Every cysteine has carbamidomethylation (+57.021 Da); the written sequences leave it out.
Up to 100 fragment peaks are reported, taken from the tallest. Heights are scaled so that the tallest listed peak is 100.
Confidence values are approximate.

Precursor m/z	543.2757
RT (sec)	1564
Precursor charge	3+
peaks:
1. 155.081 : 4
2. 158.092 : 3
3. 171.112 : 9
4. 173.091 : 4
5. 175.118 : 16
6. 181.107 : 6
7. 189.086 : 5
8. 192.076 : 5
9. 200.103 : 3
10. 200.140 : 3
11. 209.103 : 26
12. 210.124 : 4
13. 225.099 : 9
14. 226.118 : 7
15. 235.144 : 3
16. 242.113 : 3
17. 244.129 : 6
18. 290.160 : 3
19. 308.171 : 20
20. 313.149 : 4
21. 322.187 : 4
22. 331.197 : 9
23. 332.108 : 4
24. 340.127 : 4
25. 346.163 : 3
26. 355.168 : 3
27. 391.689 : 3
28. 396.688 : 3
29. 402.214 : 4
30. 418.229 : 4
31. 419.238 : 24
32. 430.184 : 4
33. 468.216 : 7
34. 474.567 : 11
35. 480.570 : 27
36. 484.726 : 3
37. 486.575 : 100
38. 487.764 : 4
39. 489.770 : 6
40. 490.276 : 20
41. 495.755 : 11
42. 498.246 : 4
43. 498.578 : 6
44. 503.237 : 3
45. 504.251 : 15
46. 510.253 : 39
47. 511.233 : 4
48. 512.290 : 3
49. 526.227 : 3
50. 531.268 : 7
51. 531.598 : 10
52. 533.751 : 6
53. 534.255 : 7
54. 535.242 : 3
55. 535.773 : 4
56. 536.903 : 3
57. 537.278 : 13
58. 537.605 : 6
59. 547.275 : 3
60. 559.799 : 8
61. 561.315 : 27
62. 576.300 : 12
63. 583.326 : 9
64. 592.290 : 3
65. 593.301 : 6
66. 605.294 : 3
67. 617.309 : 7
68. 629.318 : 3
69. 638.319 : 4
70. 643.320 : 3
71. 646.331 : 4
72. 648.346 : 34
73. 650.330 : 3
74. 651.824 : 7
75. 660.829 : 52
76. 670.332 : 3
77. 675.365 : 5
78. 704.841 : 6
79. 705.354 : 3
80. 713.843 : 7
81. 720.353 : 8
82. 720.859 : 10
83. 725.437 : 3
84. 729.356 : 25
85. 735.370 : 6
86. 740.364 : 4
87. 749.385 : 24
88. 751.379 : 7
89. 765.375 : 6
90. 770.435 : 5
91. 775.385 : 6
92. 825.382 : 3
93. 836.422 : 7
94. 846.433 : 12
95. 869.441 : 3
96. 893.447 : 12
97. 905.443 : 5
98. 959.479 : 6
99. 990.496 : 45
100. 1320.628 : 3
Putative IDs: {"VAHSDKPGSTSAAPFR": 0.99}
Modified residues: none
Theoretical neutral mass: 1626.8114 Da
Mass error: -3.8 ppm
Backbone bonds with an ion: 15 of 15
Assignments: 486.575: y14+++, 660.829: y13++, 990.496: y10+, 510.253: y15+++, 648.346: y6+, 561.315: y5+, 209.103: internal-AH, 729.356: y14++, 749.385: y7+, 419.238: y3+, 490.276: y4+, 308.171: b3+, 175.118: y1+, 537.278: p-H2O+++, 893.447: y9+, 495.755: y10++, 720.859: y14-H2O++ 13C, 225.099: internal-HS, 171.112: b2+, 720.353: y14-H2O++, 559.799: y11++, 836.422: y8+, 617.309: y12++, 651.824: y13-H2O++, 468.216: internal-HSDK, 534.255: b11++, 537.605: p-NH3+++, 735.370: b7+, 181.107: internal-AH-CO, 189.086: internal-ST, 402.214: y3-NH3+, 638.319: b6+, 322.187: y2+, 155.081: internal-PG, 210.124: y3++, 1320.628: y13+, 242.113: internal-PGS, 158.092: y1-NH3+, 605.294: b13++, 290.160: b3-H2O+
Probable second peptide in the scan: TAAKGEAAAERPGESAVASSPSK [z=4] - 173.091: b2+, 244.129: b3+, 331.197: y3+, 418.229: y4+, 576.300: y6+, 675.365: y7+

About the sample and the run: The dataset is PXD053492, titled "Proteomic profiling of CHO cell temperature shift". Taxon: Cricetulus griseus. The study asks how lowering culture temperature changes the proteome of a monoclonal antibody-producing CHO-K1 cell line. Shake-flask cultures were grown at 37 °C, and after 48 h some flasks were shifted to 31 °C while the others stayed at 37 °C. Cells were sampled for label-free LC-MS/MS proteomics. Digested with trypsin. Spectra from Orbitrap Eclipse, fragmentation method HCD.